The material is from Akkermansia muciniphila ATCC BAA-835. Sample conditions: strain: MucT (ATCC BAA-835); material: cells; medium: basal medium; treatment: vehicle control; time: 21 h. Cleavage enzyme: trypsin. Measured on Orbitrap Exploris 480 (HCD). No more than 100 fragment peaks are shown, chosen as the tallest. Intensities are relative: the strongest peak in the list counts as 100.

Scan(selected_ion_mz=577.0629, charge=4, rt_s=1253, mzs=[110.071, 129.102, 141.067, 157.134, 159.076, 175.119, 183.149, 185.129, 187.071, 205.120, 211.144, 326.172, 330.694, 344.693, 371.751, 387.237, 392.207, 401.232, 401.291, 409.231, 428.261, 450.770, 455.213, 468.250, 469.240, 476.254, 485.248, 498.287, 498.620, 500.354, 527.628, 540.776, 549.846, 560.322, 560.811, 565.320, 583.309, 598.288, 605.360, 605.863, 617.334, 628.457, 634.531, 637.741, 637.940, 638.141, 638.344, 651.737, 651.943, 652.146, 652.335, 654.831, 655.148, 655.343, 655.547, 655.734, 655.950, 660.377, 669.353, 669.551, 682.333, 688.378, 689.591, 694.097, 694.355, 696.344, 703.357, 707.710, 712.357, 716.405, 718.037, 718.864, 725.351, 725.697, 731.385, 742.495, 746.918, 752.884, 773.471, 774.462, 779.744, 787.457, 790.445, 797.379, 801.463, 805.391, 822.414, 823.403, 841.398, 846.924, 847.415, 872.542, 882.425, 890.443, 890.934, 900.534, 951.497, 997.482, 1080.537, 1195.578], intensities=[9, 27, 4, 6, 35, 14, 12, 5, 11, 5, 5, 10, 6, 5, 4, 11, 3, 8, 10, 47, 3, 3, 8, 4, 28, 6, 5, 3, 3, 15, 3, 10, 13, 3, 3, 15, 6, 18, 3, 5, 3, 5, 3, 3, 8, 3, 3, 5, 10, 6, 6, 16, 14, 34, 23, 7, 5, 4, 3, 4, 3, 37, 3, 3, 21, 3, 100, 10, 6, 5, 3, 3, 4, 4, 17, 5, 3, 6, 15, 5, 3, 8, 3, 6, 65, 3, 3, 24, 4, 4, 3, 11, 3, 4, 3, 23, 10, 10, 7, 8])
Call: IASRPYIVPLDEKEEGVPHR 99%
PTMs: none
Formula: C103H165N29O31
Monoisotopic mass: 2304.2226 Da
Error: -0.1 ppm
Bonds covered: 15 of 19
From protein: NUDIX hydrolase (Amuc_0278, B2UMR4)
Residues: 202-221
Measured neutral mass: 2304.222 Da
Residues whose order the peaks leave open: S3-R4, P5-Y6, G16-V17, P18-H19
Fragment annotation:
110.071  imm(H)
141.067  internal AS-18
157.134  a2
159.076  internal AS
175.119  y1
183.149  internal PL-28
185.129  b2
187.071  internal EG
205.120  y3^2
211.144  internal PL
326.172  internal PLD
344.693  b6^2
392.207  y3-17
401.232  b7^2
409.231  y3
428.261  b4
450.770  b8^2
455.213  internal PLDE
469.240  y12^3
476.254  y8^2
540.776  y9^2
565.320  y5
583.309  internal PLDEK
598.288  y10^2
654.831  y11^2
669.353  b12-17^2
688.378  b6
694.355  y6
703.357  y12^2
707.710  y18^3
731.385  y19^3
752.884  y13^2
773.471  a7
801.463  b7
805.391  y7-18
823.403  y7
900.534  b8
951.497  y8
1080.537  y9
1195.578  y10